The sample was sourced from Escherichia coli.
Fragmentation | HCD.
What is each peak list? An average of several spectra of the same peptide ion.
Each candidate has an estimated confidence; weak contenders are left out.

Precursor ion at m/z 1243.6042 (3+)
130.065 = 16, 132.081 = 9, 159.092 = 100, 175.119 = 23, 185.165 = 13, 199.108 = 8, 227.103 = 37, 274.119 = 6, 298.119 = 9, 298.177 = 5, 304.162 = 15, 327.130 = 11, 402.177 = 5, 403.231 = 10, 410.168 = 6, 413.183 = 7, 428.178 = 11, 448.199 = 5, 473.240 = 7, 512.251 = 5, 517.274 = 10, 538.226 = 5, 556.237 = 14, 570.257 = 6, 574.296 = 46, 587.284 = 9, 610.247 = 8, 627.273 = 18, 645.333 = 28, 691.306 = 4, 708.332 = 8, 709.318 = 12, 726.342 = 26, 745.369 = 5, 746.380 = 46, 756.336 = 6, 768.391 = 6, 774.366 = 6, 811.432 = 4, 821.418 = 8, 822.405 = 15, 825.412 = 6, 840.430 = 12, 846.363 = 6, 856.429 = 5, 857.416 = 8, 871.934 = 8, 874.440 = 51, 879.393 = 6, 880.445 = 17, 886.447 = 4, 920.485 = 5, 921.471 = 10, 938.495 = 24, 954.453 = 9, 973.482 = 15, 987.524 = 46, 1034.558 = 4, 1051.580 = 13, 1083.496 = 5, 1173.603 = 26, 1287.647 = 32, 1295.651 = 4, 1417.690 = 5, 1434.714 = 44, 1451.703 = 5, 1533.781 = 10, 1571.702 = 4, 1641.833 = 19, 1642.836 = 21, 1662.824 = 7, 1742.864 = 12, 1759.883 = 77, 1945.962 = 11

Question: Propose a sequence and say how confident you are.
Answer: {"VLPDNTQAVIDESSWQWPEVFNWLQTAGNVER": "very strong"}

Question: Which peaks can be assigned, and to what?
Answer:
159.092 → W immonium
1759.883 → y15
874.440 → y8
746.380 → y7
574.296 → y5
987.524 → y9
1434.714 → y12
227.103 → int. PE
1287.647 → y11
645.333 → y6
1173.603 → y10
938.495 → b9
175.119 → y1
627.273 → int. PDNTQA
880.445 → y15(2+)
304.162 → y2
973.482 → y16(2+)
822.405 → b8-NH3
556.237 → int. PDNTQ
1051.580 → b10
185.165 → a2
1742.864 → y15-NH3
327.130 → int. PDN
428.178 → int. PDNT
1945.962 → y16
403.231 → y3
1533.781 → y13
921.471 → b9-NH3
517.274 → y4
587.284 → int. PEVFN
857.416 → y8-NH3
821.418 → b8-H2O
199.108 → int. PE-CO
871.934 → y15-NH3(2+)
413.183 → int. WPE
1662.824 → y14
473.240 → int. PEVF
768.391 → b7
274.119 → int. SW
856.429 → y8-H2O
402.177 → int. SWQ
448.199 → int. FNW
1451.703 → b14-H2O
920.485 → b9-H2O
1417.690 → y12-NH3
512.251 → int. WPEV
1034.558 → b10-NH3
1295.651 → b12

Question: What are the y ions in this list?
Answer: y1, y2, y3, y4, y5, y6, y7, y8, y9, y10, y11, y12, y13, y14, y15 and y16.

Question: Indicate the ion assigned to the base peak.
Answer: The peak at m/z 159.092 comes from W immonium, that is, the immonium ion of tryptophan.

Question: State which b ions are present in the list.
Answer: b7, b9, b10 and b12.

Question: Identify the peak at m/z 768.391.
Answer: m/z 768.391: b7, the first 7 residues (VLPDNTQ), charge 1+.